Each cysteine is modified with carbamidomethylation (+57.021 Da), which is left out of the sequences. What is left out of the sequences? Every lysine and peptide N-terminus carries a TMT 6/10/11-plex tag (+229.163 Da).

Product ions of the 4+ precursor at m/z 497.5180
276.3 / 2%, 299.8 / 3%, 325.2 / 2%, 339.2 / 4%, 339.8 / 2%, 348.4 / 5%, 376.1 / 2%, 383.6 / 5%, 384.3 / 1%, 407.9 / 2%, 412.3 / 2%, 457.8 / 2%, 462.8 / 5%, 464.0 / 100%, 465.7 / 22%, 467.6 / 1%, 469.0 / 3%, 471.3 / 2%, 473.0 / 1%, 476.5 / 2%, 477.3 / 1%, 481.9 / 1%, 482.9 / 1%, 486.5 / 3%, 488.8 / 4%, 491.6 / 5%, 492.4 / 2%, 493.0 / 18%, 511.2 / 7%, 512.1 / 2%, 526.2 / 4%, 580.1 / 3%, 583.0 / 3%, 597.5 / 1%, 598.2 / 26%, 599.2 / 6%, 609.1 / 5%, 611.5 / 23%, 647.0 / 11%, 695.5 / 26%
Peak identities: y9^2 (526.2), y10^2 (583.0), y11^2 (611.5), y12^2 (647.0), y13^2 (695.5), y13^3 (464.0), b3 (511.2), b4 (598.2), b3 isotope (512.1), b4 isotope (599.2)
Top hit: APLSPAGLCQGHTGHVR
How sure: probable
PTMs: only the fixed ones | Formula: C82[13C]4H140N27[15N]O24S | Calculated monoisotopic mass: 1986.0421 Da | Matched intensity: 65% | Backbone bonds with an ion: 6 of 16 | Species: Mus musculus | Precursor neutral mass: 1986.043 Da | Residues the ladder does not order: A1-L3, C9-R17

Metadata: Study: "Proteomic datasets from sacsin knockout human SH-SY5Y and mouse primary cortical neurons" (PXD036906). The sample material stems from Mus musculus. Proteins were digested with trypsin. For these spectra the fragmentation method was CID. Fragment tolerance: 0.5 m/z.